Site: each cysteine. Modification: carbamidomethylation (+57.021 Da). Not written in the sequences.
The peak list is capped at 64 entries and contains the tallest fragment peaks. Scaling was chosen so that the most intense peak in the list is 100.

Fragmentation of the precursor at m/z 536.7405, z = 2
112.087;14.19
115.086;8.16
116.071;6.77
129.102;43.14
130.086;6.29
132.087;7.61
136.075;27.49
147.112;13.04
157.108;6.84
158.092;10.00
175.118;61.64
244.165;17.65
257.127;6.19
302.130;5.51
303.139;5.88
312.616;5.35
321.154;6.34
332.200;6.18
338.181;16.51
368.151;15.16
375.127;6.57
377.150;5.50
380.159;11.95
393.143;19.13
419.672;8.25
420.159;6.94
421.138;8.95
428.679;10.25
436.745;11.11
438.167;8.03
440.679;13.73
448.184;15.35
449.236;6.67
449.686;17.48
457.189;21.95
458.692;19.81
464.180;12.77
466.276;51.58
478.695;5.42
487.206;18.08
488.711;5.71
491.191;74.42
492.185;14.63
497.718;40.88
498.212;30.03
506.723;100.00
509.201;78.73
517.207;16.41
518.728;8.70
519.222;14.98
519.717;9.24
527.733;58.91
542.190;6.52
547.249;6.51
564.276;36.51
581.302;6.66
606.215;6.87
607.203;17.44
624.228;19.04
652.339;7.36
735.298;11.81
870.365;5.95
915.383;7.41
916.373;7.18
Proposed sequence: VGPEADKYR + a calcium ion in place of two protons (+37.947 Da) (site open)
Certainty: 0.90
From protein: Fibrinogen gamma chain (FGG, P02679)
Protein positions: 293-301
Protein's organism: Homo sapiens
Observed mass: 1071.466 Da
Peak labels:
ion	m/z
y1 +R	175.118
y2 +Y	338.181
y3 +K	466.276
y4 +D	581.302
y5 +A	652.339
y7 +PE(ca)	916.373
y7++	458.692
y8++ +G	487.206
b4	421.138
b6 +AD	607.203
b7 +K	735.298
b7++	368.151
b8++ +Y	449.686
y1-H2O	157.108
y1-NH3	158.092
y2-NH3	321.154
y4-NH3	564.276
y8-NH3++	478.695
b8-H2O++	440.679
a2	129.102
a4	393.143
precursor-H2O++	527.733
Imm-R-NH3	112.087
Imm-Y	136.075

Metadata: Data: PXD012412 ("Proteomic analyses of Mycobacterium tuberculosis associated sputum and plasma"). The study's record names Mycobacterium tuberculosis and Homo sapiens. Experimental condition: material: blood plasma; extract: FASP tryptic digest. Digestion protease: trypsin. Note that the data were acquired on Q Exactive with HCD fragmentation.